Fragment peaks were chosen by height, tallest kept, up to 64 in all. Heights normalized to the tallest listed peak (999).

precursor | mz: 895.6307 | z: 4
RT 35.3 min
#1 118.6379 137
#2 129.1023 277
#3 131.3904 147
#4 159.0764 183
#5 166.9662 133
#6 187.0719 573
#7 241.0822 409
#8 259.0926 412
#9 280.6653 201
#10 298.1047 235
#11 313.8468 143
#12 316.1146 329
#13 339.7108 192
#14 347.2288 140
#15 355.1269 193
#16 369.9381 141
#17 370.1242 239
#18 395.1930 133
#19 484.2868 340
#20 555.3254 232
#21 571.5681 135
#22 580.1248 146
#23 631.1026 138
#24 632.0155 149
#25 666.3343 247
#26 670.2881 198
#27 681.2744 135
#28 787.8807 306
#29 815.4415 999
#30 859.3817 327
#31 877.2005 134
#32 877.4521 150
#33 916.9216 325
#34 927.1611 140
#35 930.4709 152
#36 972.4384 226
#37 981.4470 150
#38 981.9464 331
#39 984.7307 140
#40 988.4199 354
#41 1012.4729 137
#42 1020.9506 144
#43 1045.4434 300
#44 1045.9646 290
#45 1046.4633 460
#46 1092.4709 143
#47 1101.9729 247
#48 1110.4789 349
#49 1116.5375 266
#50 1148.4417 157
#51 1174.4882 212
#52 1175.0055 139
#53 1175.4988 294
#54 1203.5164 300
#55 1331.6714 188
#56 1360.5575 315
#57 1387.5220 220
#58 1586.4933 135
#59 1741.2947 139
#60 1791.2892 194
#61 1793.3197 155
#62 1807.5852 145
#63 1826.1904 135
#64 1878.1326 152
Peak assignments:
mz,ion
347.2288,y3
484.2868,y4
555.3254,y5
815.4415,y7
930.4709,y8
1116.5375,y10
1331.6714,y12
666.3343,y12 2+
787.8807,y15 2+
916.9216,y17 2+
981.4470,y18 2+
1045.9646,y19 2+
1110.4789,y20 2+
1175.0055,y21 2+
1203.5164,y22 2+
859.3817,b8
988.4199,b9
1045.4434,b10
1174.4882,b11
1360.5575,b13
129.1023,y1-H2O
972.4384,y18-H2O 2+
1101.9729,y20-NH3 2+
159.0764,EG-CO internal
187.0719,EG internal
241.0822,EE-H2O internal
259.0926,EE internal
298.1047,EEG-H2O internal
316.1146,EEG internal
981.9464,y18 2+ iso1
1046.4633,y19 2+ iso1
1175.4988,y21 2+ iso1
Proposed sequence: KAEQGSEEEGEGEEEEEEGGESKADDPYAHLSK
Conf.: confident, 99%
Calculated mass: 3578.4928 Da
Mass error: +0.2 ppm
Backbone bonds with an ion: 17 of 32
Species: Homo sapiens
Observed mass: 3578.494 Da
Residues whose order the peaks leave open: K1-E8, G19-E21, S22-K23, A24-D25, P27-Y28, L31-K33

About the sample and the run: This one is from Homo sapiens. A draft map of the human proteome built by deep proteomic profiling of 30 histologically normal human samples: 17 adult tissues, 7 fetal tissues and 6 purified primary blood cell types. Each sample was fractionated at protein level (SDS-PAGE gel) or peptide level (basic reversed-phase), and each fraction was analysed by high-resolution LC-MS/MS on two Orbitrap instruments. Sample conditions: clinical group: histologically normal; time: adult; material: pancreas; extract: basic reversed-phase peptide fractionation; method: basic reversed-phase fractionation, LTQ Orbitrap Elite; fraction: 13. Digestion of the proteins employed trypsin. The data were collected using HCD fragmentation.